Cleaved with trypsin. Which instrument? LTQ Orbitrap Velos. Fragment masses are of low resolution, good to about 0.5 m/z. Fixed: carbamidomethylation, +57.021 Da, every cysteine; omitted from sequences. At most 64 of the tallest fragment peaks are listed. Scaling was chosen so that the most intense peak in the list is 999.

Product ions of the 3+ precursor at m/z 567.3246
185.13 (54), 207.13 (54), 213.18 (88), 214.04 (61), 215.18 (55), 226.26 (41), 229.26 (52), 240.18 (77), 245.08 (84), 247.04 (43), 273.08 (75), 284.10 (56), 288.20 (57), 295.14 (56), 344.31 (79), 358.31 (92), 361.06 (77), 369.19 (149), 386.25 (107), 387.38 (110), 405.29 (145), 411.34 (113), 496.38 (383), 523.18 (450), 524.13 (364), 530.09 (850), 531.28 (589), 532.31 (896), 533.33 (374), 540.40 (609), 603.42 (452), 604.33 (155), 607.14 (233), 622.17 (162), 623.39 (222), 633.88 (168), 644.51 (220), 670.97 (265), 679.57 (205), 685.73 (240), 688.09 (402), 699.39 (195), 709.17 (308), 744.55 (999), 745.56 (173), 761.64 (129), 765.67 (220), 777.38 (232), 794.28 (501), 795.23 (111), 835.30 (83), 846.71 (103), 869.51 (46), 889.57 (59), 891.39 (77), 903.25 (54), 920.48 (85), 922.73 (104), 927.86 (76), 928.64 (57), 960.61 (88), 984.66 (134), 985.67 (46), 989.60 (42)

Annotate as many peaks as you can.
532.31 is y5, 603.42 is y6 +A, 960.61 is y9 +DEL, 387.38 is y11^3+ +AK, 644.51 is y12^2+ +K, 709.17 is y13^2+ +E, 765.67 is y14^2+ +L, 794.28 is y15^2+ +G, 284.10 is b3 +IGL, 984.66 is b9, 777.38 is b15^2+, 699.39 is y7-17, 540.40 is b10-18^2+, 533.33 is y5 M+1, 604.33 is y6 M+1, 985.67 is b9 M+1

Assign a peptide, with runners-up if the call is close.
#1 IGLEKAKDELAGSIQK (0.99)